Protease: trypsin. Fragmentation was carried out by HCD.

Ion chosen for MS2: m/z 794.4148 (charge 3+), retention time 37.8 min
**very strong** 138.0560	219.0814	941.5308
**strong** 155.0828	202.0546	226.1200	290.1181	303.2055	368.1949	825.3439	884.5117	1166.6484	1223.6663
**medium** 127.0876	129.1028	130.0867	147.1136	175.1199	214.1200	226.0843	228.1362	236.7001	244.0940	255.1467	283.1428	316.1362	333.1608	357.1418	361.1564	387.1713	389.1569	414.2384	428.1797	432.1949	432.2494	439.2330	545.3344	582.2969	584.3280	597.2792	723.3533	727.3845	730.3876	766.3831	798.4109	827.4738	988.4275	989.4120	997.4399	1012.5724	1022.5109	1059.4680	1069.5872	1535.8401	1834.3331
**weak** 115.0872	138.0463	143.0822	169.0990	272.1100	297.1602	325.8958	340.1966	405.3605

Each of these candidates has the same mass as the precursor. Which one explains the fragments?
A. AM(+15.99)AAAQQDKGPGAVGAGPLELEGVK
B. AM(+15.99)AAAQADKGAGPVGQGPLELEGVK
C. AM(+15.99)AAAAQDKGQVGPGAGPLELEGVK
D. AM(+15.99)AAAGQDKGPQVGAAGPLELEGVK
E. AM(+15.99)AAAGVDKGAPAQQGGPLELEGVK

C (AM(+15.99)AAAAQDKGQVGPGAGPLELEGVK).

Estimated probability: 99%
Peak labels: {"115.0872": "internal AA-CO", "129.1028": "y1-H2O", "130.0867": "y1-NH3", "143.0822": "internal AA", "147.1136": "y1", "155.0828": "b2-CH4SO", "214.1200": "internal AAA", "219.0814": "b2", "226.1200": "b3-CH4SO", "228.1362": "internal QV", "244.0940": "internal QD", "272.1100": "b3-H2O", "283.1428": "internal GPGA", "290.1181": "b3", "303.2055": "y3", "333.1608": "a4", "361.1564": "b4", "368.1949": "b5-CH4SO", "414.2384": "y4-H2O", "432.1949": "b5", "432.2494": "y4", "439.2330": "b6-CH4SO", "545.3344": "y5", "884.5117": "y8", "941.5308": "y9", "1012.5724": "y10", "1069.5872": "y11", "1166.6484": "y12", "1223.6663": "y13"}